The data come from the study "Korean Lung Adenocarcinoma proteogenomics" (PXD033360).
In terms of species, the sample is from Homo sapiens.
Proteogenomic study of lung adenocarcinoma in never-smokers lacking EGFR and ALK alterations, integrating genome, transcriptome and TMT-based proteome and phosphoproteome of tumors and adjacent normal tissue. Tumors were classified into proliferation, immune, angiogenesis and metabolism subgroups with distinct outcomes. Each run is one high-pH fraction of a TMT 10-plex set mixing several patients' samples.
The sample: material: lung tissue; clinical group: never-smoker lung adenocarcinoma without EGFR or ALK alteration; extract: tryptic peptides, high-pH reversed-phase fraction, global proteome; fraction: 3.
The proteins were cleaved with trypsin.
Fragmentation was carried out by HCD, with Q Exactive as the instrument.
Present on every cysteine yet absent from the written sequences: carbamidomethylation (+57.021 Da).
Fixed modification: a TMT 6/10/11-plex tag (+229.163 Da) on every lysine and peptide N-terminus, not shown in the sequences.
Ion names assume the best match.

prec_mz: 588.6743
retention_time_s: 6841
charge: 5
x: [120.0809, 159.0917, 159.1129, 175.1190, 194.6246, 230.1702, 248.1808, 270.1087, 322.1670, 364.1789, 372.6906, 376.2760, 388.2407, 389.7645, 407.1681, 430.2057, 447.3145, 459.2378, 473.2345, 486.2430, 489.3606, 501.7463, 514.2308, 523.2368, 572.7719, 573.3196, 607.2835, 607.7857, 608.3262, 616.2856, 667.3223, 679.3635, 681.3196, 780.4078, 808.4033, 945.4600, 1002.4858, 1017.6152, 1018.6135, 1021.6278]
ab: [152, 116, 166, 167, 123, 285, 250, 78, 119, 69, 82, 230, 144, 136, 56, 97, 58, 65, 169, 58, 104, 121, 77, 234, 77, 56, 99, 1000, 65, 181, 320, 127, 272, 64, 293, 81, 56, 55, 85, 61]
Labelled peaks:
- 175.1190: y1
- 388.2407: y3
- 194.6246: y3 2+
- 608.3262: b3
- 679.3635: b4
- 808.4033: b5
- 945.4600: b6
- 473.2345: b6 2+
- 1002.4858: b7
- 501.7463: b7 2+
- 607.7857: b9 2+
- 681.3196: b10 2+
- 486.2430: y4-NH3
- 322.1670: y6-H2O 2+
- 780.4078: a5
- 270.1087: internal GPD
- 407.1681: internal HGPD
- 430.2057: internal WSVG
- 120.0809: F immonium
- 159.0917: W immonium
- 230.1702: intact tag
Best match: SYQAEHGPDFPWSVGEDM[Oxidation]SADGRR [0.90]
Modified residues: oxidation on M18
Molecular formula: C123[13C]4H184N35[15N]O43S
Calculated mass: 2938.3143 Da
Error: +7.1 ppm
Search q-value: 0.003
From protein: Phosphatidylserine lipase ABHD16A (ABHD16A, O95870)
Location: 502-525